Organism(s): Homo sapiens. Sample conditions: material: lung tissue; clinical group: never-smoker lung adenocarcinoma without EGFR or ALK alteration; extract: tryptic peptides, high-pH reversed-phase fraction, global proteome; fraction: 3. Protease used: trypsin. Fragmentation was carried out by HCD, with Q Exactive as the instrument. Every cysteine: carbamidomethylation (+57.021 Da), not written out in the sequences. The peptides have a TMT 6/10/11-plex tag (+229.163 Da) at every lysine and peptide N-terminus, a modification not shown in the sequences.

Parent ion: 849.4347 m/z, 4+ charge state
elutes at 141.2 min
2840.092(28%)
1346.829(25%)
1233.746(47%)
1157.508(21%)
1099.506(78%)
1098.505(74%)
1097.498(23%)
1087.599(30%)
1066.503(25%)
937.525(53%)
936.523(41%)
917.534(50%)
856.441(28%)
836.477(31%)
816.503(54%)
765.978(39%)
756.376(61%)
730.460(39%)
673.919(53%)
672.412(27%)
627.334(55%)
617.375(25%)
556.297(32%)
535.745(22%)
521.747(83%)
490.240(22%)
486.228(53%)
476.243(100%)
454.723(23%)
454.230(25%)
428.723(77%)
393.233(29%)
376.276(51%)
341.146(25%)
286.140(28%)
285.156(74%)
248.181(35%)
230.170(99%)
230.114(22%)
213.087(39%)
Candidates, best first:
#1 YYAEM[Oxidation]CASPDQSDTALLEEELKK | 0.90
Molecular formula: C139[13C]12H239N30[15N]3O50S2
Monoisotopic mass: 3393.6929 Da
Error: +5.0 ppm
Explained intensity: 42%
Bonds covered: 12 of 22
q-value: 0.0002
Protein's organism: Homo sapiens
Precursor neutral mass: 3393.710 Da
Annotated peaks: 376.276 is y1 | 1233.746 is y6 | 617.375 is y6(2+) | 1346.829 is y7 | 673.919 is y7(2+) | 730.460 is y8(2+) | 765.978 is y9(2+) | 816.503 is y10(2+) | 917.534 is y12(2+) | 1087.599 is y15(2+) | 393.233 is b1 | 556.297 is b2 | 627.334 is b3 | 756.376 is b4 | 1157.508 is b8-CH4SO | 341.146 is int PDQ | 230.170 is intact tag